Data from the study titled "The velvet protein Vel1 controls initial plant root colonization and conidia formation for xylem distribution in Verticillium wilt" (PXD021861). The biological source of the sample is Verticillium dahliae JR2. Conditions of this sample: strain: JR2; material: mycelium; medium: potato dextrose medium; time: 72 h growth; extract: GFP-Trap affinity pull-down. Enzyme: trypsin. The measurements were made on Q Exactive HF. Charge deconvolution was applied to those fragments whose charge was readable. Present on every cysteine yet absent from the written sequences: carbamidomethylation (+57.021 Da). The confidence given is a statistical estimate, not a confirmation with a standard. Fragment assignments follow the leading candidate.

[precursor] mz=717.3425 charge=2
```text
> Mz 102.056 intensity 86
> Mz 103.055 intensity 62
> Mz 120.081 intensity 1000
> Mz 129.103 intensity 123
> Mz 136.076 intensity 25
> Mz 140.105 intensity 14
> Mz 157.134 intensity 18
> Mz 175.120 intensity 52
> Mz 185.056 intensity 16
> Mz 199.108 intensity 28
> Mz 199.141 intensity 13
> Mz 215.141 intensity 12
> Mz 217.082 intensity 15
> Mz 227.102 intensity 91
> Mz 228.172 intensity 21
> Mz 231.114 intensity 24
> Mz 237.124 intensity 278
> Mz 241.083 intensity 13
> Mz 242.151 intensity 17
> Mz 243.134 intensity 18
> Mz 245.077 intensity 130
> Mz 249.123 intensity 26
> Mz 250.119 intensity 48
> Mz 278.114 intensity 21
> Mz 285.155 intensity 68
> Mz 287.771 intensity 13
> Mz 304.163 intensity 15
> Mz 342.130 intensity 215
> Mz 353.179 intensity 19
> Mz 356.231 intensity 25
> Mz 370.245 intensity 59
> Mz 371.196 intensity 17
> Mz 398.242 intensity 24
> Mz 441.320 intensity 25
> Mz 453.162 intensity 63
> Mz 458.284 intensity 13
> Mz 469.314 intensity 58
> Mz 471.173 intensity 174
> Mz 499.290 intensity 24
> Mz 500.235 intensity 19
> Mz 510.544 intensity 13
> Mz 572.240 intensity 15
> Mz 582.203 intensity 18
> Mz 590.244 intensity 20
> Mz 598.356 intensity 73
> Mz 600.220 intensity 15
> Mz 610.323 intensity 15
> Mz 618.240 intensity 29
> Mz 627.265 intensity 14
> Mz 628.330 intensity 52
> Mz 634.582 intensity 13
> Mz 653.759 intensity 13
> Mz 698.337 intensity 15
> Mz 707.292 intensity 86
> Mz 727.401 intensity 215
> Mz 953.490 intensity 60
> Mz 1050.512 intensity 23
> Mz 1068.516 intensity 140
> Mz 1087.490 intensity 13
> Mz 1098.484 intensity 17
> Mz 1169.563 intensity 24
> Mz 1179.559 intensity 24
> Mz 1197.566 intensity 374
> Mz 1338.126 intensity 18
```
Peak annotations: y2 (237.124); y6 (707.292); b2 (228.172); b4 (356.231); b5 (469.314); b6 (598.356); b7 (727.401); b9 (953.490); b10 (1068.516); b11 (1197.566); b10-H2O (1050.512); b11-H2O (1179.559); a5 (441.320); a11 (1169.563); EP-CO internal (199.108); IE-CO internal (215.141); ED-CO internal (217.082); EP internal (227.102); GAI internal (242.151); IE internal (243.134); ED internal (245.077); PED internal (342.130); KGAI internal (370.245); GAIE internal (371.196); EPED internal (471.173); PEDEF internal (618.240); imm E (102.056); imm F (120.081)
Candidate: VKGAIEEPEDEFA
Match probability: 99%
Chemical formula: C63H96N14O24
Monoisotopic mass: 1432.6722 Da
Error: -1.2 ppm
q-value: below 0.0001
Taxon: Verticillium dahliae
Residues whose order the peaks leave open: V1-K2, G3-A4, P8-E9, F12-A13